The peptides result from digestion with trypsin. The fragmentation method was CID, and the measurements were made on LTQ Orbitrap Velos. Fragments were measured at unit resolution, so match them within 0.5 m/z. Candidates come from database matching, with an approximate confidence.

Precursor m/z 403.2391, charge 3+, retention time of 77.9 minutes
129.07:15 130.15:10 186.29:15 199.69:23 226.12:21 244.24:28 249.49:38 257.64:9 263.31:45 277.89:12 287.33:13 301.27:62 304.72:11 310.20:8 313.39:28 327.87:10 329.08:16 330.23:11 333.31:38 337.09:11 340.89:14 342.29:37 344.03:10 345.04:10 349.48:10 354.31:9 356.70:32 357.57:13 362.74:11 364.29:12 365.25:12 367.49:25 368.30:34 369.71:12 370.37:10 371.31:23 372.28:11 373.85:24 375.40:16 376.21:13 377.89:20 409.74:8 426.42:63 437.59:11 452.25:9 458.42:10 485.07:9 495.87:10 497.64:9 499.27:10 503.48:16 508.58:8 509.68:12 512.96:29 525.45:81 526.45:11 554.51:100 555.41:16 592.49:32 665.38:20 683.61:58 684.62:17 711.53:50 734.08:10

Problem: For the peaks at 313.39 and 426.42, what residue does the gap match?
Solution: Gap of 113.03 observed, consistent with residue mass 113.08 for leucine or isoleucine (L/I).

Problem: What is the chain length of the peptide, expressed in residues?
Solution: The peptide has 12 residues.

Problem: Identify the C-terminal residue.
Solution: K = lysine.

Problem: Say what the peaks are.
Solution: 244.24 -> y2 +PK, 301.27 -> y3 +G, 249.49 -> y5(2+) +VP, 554.51 -> y6 +G, 277.89 -> y6(2+), 683.61 -> y7 +E, 342.29 -> y7(2+), 313.39 -> b3 +ALQ, 426.42 -> b4 +L, 525.45 -> b5 +V, 327.87 -> b6(2+) +E, 711.53 -> b7 +G, 356.70 -> b7(2+), 526.45 -> b5+i, 555.41 -> y6+i, 684.62 -> y7+i

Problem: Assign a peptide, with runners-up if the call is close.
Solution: ALQLVEGVPGPK
Match confidence: 0.99

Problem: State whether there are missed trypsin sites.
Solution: No site was missed.

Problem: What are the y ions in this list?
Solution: y2, y3, y5, y6 and y7.

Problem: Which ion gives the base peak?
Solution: The identity of the m/z 554.51 peak is y6: the last 6 residues (GVPGPK), charge 1+.

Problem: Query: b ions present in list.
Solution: b3, b4, b5, b6 and b7.